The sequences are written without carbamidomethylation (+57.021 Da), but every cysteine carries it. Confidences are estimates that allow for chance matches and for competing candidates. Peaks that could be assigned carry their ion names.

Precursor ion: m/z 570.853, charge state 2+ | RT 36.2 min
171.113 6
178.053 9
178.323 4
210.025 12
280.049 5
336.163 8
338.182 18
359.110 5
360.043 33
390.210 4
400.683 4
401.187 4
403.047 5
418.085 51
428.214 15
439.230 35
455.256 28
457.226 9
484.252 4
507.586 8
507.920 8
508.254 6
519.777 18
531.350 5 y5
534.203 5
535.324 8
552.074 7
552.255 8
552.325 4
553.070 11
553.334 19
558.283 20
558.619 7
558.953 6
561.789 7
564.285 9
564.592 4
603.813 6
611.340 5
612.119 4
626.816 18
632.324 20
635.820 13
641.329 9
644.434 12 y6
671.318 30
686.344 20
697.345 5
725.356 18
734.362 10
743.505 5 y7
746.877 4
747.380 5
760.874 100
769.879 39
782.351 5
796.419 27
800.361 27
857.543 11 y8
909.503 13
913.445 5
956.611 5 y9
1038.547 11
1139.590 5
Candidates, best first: {"PSVNVITGLIK": 0.90}
Modified residues: none
Chemical formula: C52H93N13O15
Calculated monoisotopic mass: 1139.6914 Da
Share of listed intensity explained: 4%
Cleavages seen: 5 of 10
Order taken from the database: P1-S2, T7-K11

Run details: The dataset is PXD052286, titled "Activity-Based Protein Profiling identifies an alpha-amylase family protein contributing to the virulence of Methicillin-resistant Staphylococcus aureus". The sample comes from Staphylococcus aureus. Recorded for this sample: strain: USA300 JE2; material: cells; medium: tryptic soy agar with 100 mM MgCl2; time: 24 h growth; extract: streptavidin enrichment of probe-labelled proteins. Digestion enzyme: trypsin. Spectra from LTQ Orbitrap, fragmentation method CID.